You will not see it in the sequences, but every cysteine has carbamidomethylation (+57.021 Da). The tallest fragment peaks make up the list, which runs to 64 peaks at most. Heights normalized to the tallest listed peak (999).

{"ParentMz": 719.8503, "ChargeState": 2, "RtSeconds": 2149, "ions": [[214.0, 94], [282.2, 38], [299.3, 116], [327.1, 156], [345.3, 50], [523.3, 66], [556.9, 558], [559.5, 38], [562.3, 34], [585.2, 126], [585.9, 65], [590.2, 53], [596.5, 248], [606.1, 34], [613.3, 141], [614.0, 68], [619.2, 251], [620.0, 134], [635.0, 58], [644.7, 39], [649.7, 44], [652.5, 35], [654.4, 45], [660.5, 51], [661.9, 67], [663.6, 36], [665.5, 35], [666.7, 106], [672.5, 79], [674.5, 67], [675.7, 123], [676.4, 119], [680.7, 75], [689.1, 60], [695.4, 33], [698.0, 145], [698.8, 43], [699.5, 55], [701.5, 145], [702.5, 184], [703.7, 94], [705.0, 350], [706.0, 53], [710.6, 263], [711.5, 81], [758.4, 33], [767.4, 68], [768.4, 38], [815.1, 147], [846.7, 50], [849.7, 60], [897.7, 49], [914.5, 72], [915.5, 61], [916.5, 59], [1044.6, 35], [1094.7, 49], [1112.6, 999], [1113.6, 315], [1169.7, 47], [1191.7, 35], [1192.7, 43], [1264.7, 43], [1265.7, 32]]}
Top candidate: AAALPTFN[Deamidated]EYGQR
Assignment confidence: probable
Modifications: deamidation on N8; Molecular formula: C64H95N17O21; Calculated mass: 1437.6888 Da; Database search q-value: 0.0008; Source protein: tRNA pseudouridine synthase A-like protein (Tb10.61.0690, Q387U9); Protein's organism: Trypanosoma brucei; Measured neutral mass: 1437.686 Da; Order not fixed by the main ion series: P5-T6, Y10-Q12
Peaks accounted for: y4 at 523.3, y5 at 652.5, y6 at 767.4, y7 at 914.5, y9 at 1112.6, y9(2+) at 556.9, y10(2+) at 613.3, b3 at 214.0, b4 at 327.1, b7 at 672.5, b12 at 1264.7, y9-H2O at 1094.7, y12-H2O(2+) at 675.7, b7-H2O at 654.4, a4 at 299.3, y6 iso1 at 768.4, y9 iso1 at 1113.6, b12 iso1 at 1265.7

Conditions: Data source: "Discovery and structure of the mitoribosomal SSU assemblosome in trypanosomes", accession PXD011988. The sample was obtained from Trypanosoma brucei brucei TREU927. Digestion was done with trypsin. The spectra were recorded on LTQ Orbitrap Elite. Fragment tolerance: 0.5 m/z.